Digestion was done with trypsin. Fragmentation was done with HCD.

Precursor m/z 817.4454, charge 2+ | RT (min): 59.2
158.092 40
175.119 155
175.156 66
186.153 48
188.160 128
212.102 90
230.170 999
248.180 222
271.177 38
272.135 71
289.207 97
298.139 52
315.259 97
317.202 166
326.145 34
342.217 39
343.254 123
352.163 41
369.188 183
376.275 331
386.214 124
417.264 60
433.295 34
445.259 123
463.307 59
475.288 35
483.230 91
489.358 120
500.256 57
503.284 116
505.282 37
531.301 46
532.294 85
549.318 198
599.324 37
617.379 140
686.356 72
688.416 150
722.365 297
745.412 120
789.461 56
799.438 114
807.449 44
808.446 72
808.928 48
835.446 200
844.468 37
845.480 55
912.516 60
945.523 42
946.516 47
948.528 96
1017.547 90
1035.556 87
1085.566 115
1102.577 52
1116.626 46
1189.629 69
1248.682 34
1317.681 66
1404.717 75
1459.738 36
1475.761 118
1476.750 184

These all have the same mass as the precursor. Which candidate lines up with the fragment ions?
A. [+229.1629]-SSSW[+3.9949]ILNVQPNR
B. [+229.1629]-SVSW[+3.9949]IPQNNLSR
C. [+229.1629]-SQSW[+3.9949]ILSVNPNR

C fits best. How many b and y ions does each candidate match? 5 for A, 3 for B and 17 for C.

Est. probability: 90%
Assigned peaks:
158.092 y1-NH3+
175.119 y1+
212.102 int. NP
230.170 intact tag
272.135 y2-NH3+
289.207 a1+
317.202 b1+
326.145 int. NPN
369.188 y3-NH3+
386.214 y3+
417.264 a2+
445.259 b2+
483.230 y4-NH3+
500.256 y4+
532.294 b3+
599.324 y5+
686.356 y6+
722.365 b4+
799.438 y7+
807.449 a5+
808.446 precursor-H2O++
808.928 precursor-NH3++
835.446 b5+
912.516 y8+
948.528 b6+
1017.547 b7-H2O+
1035.556 b7+
1085.566 y9-NH3+
1116.626 b8-H2O+
1189.629 y10+
1248.682 b9+
1317.681 y11+